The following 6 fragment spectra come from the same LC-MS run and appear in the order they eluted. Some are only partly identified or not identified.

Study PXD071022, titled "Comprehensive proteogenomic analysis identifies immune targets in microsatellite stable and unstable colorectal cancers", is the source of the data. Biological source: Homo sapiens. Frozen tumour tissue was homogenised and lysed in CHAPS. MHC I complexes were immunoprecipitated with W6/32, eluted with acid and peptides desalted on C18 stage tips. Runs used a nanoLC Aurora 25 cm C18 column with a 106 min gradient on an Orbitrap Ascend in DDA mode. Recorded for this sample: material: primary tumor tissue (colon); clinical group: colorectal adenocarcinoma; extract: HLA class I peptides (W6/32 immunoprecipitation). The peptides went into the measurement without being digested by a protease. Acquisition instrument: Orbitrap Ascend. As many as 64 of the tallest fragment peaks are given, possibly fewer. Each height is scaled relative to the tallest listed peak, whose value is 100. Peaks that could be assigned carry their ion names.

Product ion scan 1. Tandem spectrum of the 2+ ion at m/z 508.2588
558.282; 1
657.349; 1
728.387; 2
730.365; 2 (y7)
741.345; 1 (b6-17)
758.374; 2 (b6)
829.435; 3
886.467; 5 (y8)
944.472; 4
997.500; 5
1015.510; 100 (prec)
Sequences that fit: {"ERMGQRPAA": 0.90}
Likely also present: NATAVVRHM[Oxidation], 2+, precursor 507.76. Ions: y4 558.282, y5 657.349, y6 728.387, y7 829.435

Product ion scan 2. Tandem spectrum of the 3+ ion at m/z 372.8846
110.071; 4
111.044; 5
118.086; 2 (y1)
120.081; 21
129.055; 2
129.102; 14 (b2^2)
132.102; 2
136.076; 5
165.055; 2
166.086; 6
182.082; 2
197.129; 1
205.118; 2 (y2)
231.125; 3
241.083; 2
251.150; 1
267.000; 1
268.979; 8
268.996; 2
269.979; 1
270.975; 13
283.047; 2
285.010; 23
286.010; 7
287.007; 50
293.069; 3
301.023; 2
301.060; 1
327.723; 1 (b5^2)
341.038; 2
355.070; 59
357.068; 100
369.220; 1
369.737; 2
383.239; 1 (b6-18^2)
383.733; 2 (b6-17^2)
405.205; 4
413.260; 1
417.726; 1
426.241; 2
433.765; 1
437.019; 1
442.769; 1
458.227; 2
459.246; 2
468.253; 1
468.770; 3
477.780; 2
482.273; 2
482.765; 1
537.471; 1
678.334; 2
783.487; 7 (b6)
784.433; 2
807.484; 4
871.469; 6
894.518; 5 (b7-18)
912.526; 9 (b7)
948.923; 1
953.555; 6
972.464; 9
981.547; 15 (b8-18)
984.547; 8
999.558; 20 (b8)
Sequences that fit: {"KKRQLEESV": 0.90}

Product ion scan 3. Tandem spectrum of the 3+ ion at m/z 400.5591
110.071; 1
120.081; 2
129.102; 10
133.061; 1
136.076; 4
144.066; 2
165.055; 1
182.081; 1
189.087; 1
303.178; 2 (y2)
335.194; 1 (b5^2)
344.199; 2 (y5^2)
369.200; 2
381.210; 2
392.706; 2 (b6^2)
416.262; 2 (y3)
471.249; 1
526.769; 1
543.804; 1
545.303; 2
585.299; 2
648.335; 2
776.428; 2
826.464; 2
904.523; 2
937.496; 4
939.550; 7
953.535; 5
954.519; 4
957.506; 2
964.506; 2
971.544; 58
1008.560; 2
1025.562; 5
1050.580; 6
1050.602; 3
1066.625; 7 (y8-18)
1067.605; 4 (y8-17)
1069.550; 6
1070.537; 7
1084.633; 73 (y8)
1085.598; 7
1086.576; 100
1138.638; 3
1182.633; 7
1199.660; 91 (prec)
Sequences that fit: {"DRQIRDIQR": 0.95}

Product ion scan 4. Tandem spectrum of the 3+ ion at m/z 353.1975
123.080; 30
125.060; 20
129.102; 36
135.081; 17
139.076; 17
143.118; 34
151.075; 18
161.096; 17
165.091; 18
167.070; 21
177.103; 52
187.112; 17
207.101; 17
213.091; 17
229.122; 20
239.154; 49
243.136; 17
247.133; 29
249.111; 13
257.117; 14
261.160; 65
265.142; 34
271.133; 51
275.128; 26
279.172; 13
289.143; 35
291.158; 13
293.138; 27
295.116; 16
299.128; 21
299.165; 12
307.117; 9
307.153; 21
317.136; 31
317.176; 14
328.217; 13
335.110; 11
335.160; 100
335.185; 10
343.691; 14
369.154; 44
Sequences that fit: no confident match

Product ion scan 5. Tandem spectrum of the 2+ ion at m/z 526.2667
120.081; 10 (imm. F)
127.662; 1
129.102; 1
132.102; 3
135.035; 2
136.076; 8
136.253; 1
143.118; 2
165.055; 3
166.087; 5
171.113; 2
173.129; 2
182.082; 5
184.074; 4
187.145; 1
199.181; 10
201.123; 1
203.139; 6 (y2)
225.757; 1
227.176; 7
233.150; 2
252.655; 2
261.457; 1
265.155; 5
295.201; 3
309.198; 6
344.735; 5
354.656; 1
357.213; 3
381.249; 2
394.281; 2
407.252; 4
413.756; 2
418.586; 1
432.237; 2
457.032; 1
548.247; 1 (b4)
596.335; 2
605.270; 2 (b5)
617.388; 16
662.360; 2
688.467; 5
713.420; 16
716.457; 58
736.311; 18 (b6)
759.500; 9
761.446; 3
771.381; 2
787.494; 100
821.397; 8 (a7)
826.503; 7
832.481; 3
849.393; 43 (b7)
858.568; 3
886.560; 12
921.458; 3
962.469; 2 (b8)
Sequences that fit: {"ERFDGMLLA": 0.75, "other": 0.25}

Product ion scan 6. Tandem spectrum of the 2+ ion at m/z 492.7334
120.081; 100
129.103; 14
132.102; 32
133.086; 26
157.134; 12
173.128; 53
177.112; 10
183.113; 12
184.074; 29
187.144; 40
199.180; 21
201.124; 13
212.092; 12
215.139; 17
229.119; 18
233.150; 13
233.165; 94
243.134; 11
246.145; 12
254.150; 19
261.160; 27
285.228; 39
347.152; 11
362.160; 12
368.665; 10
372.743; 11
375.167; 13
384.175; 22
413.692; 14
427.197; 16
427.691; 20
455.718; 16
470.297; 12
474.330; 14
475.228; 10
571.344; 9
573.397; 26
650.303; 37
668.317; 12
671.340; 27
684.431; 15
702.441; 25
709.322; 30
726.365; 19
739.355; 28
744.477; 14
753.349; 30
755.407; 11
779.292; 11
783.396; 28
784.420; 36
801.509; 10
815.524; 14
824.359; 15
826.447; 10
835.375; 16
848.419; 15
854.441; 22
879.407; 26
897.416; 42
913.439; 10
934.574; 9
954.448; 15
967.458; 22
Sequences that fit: no peptide assigned